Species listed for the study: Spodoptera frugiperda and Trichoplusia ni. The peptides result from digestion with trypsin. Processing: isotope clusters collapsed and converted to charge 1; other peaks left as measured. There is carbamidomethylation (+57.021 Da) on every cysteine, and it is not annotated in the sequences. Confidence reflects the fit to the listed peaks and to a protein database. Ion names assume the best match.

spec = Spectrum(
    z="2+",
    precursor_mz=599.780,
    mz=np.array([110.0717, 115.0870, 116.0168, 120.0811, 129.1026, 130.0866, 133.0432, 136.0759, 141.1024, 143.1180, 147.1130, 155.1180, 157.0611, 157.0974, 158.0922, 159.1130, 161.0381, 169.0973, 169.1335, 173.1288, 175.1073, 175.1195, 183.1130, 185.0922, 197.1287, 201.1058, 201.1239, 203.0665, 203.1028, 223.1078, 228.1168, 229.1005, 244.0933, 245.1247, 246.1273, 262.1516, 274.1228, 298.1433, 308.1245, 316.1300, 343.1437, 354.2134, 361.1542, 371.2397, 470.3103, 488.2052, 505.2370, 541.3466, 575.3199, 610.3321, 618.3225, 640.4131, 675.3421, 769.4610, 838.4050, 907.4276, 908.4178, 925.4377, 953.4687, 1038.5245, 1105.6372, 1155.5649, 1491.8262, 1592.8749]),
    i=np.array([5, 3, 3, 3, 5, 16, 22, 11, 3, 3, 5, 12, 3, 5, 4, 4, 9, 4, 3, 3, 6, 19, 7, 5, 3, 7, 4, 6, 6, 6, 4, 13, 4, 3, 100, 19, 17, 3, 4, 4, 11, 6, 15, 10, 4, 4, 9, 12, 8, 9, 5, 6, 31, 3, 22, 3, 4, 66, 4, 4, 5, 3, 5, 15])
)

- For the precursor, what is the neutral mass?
  1197.545 Da, where the mass equals 2 times (m/z − 1.00728).

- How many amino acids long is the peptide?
  It contains 10 residues.

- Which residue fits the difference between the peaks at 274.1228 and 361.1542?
  Subtraction gives 87.0314, which matches the residue mass of serine (S) (87.0320).

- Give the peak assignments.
  175.1195 (y1); 262.1516 (y2); 505.2370 (y4); 618.3225 (y5); 675.3421 (y6); 838.4050 (y7); 925.4377 (y8); 1038.5245 (y9); 274.1228 (b2); 361.1542 (b3); 158.0922 (y1-NH3); 245.1247 (y2-NH3); 907.4276 (y8-H2O); 908.4178 (y8-NH3); 343.1437 (b3-H2O); 133.0432 (a1); 246.1273 (a2); 173.1288 (int(LS-CO)); 183.1130 (int(LS-H2O)); 201.1239 (int(LS)); 244.0933 (int(NE)); 308.1245 (int(SYG)); 136.0759 (immonium Y)

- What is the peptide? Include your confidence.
  CLSYGINESR
Confidence: confident, 99%
Competing matches: none

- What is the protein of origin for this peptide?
  Protein twisted gastrulation (LOC118266146, A0A9R0EI52, Spodoptera frugiperda), residues 196 to 205 (other genes whose proteins hold it: 1).